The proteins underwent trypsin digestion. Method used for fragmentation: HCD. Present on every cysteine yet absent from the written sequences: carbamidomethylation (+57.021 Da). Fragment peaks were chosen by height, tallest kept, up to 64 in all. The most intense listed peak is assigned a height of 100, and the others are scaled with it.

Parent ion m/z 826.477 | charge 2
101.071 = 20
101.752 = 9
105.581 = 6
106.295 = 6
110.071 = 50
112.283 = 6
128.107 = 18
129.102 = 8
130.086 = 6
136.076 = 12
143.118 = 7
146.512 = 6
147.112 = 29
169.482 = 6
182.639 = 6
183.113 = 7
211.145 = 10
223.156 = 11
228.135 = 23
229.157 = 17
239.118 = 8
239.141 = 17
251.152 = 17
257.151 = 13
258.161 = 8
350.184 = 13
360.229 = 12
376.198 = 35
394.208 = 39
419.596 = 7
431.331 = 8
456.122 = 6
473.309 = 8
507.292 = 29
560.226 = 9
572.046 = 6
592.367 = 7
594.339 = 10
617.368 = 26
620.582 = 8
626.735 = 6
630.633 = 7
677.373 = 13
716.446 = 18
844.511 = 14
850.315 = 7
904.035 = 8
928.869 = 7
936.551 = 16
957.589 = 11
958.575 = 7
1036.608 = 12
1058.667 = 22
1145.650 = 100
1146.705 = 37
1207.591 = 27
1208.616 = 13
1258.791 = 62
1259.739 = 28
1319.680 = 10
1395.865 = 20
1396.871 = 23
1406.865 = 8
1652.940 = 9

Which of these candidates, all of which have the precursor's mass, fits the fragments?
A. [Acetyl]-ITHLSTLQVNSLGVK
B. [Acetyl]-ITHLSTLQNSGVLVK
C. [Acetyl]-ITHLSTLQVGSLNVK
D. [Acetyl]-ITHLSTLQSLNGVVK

C = [Acetyl]-ITHLSTLQVGSLNVK.

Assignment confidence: very high, 99%
Peak identities:
1145.650  y11
110.071  imm H
394.208  b3
376.198  b3-H2O
147.112  y1
507.292  b4
617.368  y6
228.135  int(QV)
101.071  imm Q
128.107  a1
229.157  a2
251.152  int(HL)
239.141  b2-H2O
257.151  b2
677.373  b6-H2O
360.229  y3
957.589  y9
223.156  int(HL-CO)
473.309  y4
129.102  y1-H2O
130.086  y1-NH3